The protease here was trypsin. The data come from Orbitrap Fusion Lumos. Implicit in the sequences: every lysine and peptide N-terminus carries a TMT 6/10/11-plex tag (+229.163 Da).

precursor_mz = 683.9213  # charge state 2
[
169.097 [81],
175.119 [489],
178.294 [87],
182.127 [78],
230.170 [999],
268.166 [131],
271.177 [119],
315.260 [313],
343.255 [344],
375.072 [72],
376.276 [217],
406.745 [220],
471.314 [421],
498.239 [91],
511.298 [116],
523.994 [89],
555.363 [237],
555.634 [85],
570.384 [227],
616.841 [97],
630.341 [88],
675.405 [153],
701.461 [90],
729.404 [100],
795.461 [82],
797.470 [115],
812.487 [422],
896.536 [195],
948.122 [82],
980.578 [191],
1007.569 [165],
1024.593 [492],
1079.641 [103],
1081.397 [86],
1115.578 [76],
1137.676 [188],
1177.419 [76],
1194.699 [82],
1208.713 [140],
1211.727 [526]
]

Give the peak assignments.
mz,ion
169.097,int PA
175.119,y1
230.170,intact tag
268.166,int PAV
271.177,y2-NH3
315.260,a1
343.255,b1
471.314,b2
555.363,y5
570.384,b3
675.405,p-NH3++
795.461,b5-NH3
797.470,y7
812.487,b5
896.536,y8
980.578,b7
1007.569,y9-NH3
1024.593,y9
1079.641,b8

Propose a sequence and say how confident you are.
IQVNQPAVLR
Probability correct: 99%

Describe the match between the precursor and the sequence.
-1.1 ppm, based on a calculated m/z of 683.9220.

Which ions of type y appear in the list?
y1, y5, y7, y8 and y9.

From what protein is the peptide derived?
Deoxyribose-phosphate aldolase (DERA, A0A8C0TH29), residues 338 to 347.